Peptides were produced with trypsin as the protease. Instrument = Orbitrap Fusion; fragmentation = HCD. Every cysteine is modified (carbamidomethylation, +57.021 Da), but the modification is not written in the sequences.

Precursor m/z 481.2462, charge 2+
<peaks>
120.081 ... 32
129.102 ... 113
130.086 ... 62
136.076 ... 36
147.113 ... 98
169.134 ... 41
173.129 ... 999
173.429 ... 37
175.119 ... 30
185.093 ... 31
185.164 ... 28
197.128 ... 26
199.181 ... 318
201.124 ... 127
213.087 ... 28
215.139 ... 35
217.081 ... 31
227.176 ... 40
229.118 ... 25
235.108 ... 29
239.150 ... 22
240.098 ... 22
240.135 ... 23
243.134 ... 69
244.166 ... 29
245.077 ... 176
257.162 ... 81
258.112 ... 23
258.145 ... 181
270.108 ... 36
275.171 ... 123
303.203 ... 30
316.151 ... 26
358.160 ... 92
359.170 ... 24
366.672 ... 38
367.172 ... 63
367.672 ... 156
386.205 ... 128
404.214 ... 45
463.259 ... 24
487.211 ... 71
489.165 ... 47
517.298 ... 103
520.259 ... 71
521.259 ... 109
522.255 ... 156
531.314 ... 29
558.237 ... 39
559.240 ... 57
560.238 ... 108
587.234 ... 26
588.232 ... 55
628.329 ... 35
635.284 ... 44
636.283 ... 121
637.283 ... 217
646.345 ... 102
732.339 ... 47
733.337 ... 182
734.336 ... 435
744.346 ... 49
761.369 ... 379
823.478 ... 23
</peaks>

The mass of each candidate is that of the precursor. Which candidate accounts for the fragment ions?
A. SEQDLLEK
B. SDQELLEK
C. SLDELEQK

SLDELEQK (C). Matched b and y ions: 2 for A, 1 for B and 8 for C.

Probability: 99%
Assignments:
ion	m/z
y1-H2O	129.102
y1-NH3	130.086
y1	147.113
a2	173.129
b2	201.124
internal-EL-CO	215.139
internal-DE-CO	217.081
internal-LD	229.118
internal-EL	243.134
internal-DE	245.077
y2-H2O	257.162
y2-NH3	258.145
y2	275.171
b3	316.151
internal-LDE	358.160
y3-H2O	386.205
y3	404.214
y4	517.298
y5-H2O	628.329
y5	646.345
y6-NH3	744.346
y6	761.369